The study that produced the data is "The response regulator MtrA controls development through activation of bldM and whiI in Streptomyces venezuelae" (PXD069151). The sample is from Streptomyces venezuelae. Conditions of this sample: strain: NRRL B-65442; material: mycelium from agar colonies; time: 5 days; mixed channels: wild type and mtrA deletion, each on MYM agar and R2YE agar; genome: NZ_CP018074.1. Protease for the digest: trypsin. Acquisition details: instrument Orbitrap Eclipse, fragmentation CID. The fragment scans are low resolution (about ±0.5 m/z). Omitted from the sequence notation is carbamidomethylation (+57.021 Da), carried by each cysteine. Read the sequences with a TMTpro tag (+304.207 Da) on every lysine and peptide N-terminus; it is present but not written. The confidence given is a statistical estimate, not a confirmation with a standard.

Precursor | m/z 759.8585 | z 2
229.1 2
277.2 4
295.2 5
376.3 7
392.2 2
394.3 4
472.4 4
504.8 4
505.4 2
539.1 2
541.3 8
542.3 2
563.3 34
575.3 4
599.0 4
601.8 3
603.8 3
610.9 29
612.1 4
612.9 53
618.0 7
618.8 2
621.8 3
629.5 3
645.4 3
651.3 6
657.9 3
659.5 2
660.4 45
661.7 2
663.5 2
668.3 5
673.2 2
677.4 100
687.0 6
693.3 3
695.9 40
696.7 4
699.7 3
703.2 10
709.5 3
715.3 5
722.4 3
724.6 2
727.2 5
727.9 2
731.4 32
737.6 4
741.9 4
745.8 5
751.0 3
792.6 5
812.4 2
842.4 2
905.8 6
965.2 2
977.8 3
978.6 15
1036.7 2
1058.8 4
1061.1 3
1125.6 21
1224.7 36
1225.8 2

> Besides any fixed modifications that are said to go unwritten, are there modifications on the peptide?
Yes, this peptide has oxidation on M7.

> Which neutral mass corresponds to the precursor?
The calculation (m/z − 1.00728) × 2 returns 1517.702 Da.

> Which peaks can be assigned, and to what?
y2 +EF (295.2) | y3 +V (394.3) | y4 +M[+15.9949] (541.3) | y6 +DW (842.4) | b2 +AE (505.4) | b4 +TA (677.4) | b5 +D (792.6) | b6 +W (978.6) | b7 +M[+15.9949] (1125.6) | b8 +V (1224.7) | y2-H2O (277.2) | b4-H2O (659.5) | precursor-H2O++ (751.0) | y4 iso1 (542.3) | b8 iso1 (1225.8)

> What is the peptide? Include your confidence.
1. AETADWM[+15.9949]VEF (confidence 0.99)

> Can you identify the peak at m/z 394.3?
For m/z 394.3, the assignment is y3: the last 3 residues (VEF), charge 1+.

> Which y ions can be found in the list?
y2, y3, y4 and y6.

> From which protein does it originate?
SMODS and SLOG-associating 2TM effector domain-containing protein (DEJ46_21290, A0A5P2ATH0), residues 190 to 199.